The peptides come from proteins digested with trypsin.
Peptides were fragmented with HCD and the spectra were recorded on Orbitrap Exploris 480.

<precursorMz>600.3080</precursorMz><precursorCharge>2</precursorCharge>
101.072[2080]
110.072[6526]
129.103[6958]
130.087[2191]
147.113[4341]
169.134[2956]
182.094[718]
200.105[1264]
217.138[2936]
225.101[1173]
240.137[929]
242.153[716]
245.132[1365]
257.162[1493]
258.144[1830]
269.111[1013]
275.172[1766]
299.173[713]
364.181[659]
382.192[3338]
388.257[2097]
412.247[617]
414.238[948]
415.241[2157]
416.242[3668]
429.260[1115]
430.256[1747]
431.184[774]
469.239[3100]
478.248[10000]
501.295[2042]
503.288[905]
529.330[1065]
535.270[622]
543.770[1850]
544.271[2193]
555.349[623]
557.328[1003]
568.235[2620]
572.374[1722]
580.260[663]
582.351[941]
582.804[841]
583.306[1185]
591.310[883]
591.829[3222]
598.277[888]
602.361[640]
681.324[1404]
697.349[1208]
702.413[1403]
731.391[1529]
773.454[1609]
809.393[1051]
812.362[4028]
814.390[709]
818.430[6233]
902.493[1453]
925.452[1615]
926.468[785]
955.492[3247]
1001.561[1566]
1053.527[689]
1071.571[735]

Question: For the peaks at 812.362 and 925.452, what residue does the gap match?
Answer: Taking the difference yields 113.090, in agreement with leucine or isoleucine (L/I), residue mass 113.084.

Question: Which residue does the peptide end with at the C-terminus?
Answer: Lysine, K.

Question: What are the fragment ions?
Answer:
147.113: y1 +K
275.172: y2 +Q
388.257: y3 +I
503.288: y4 +D
602.361: y5 +V
731.391: y6 +E
818.430: y7 +S
955.492: y8 +H
478.248: y8^2
543.770: y9^2 +M
245.132: b2 +LM
382.192: b3 +H
598.277: b5 +SE
812.362: b7 +VD
925.452: b8 +I
129.103: y1-H2O
130.087: y1-NH3
257.162: y2-H2O
258.144: y2-NH3
469.239: y8-H2O^2
364.181: b3-H2O
580.260: b5-H2O
217.138: a2
591.310: parent-H2O^2
225.101: int HS
242.153: int IQ
101.072: Q immonium
110.072: H immonium
544.271: y9^2+i

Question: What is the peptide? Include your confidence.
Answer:
1. LMHSEVDIQK - highly likely